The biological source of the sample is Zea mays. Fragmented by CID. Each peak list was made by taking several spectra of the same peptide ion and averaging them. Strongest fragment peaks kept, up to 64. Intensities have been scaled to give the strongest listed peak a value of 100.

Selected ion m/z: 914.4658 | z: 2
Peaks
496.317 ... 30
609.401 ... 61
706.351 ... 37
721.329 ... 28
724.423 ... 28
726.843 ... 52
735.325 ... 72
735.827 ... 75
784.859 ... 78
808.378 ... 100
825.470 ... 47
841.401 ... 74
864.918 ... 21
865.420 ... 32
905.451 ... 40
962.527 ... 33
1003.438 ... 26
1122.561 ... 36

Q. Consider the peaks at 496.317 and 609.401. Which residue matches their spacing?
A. The gap is 113.084, which matches leucine or isoleucine (L/I), residue mass 113.084.

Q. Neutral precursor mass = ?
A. 1826.917 Da [(m/z − 1.00728) × 2].

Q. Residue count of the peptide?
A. 15 residues in total.

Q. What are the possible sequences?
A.
1. VLYC[Carbamidomethyl]GIC[Carbamidomethyl]HTDLHVIK	0.99

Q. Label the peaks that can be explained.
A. 808.378 = y13++; 784.859 = b13++; 735.827 = b12++ isotope; 841.401 = b14++; 735.325 = b12++; 609.401 = y5+; 726.843 = y12++; 825.470 = y7+; 905.451 = p-H2O++; 706.351 = b6+; 1122.561 = y9+; 962.527 = y8+; 865.420 = y14++ isotope; 496.317 = y4+; 724.423 = y6+; 1003.438 = b8+; 864.918 = y14++

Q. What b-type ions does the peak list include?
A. b6, b8, b12, b13 and b14.

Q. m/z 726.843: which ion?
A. You are looking at y12++ at m/z 726.843, which corresponds to the last 12 residues (CGICHTDLHVIK), charge 2+.

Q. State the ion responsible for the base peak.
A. The signal at m/z 808.378 is annotated y13++: the last 13 residues (YCGICHTDLHVIK), charge 2+.